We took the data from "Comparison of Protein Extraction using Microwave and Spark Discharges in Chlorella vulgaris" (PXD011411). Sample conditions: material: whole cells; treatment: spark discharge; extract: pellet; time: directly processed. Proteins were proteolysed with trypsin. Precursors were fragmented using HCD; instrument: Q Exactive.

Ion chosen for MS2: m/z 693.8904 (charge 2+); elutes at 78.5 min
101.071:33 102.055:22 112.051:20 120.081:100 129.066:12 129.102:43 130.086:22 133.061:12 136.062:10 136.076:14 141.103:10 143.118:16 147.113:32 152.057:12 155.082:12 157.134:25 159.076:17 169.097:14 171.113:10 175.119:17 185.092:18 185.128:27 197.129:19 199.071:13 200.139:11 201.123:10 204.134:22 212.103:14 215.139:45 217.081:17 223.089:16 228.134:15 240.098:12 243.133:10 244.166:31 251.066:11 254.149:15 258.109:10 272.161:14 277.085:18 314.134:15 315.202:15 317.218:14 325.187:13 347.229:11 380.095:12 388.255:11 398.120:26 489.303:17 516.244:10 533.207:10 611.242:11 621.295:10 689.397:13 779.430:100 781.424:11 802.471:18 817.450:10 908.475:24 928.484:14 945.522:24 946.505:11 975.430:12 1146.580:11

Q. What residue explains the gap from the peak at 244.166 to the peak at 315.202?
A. The spacing comes out at 71.036. That corresponds to alanine (A), residue mass 71.037.

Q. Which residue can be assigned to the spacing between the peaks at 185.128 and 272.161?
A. A residue mass of 87.032, that of serine (S), matches the observed gap of 87.033.

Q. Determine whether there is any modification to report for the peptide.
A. No modification to report.

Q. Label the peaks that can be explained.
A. y_1 at 147.113, y_2 at 244.166, y_3 at 315.202, y_6 at 689.397, y_7 at 817.450, y_8 at 945.522, b_2 at 185.128, b_3 at 272.161, y_1-H2O at 129.102, y_1-NH3 at 130.086, y_8-NH3 at 928.484, b_3-H2O at 254.149, b_4-H2O at 325.187, b_9-NH3 at 908.475, a_2 at 157.134, immonium Q at 101.071, immonium F at 120.081

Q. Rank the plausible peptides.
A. LASAVQQLNFAPK (99%)

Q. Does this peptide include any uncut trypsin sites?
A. There are none.

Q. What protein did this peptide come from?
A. Lipoxygenase (D9Q98_005626, A0A9D4TMF3), residues 321 to 333.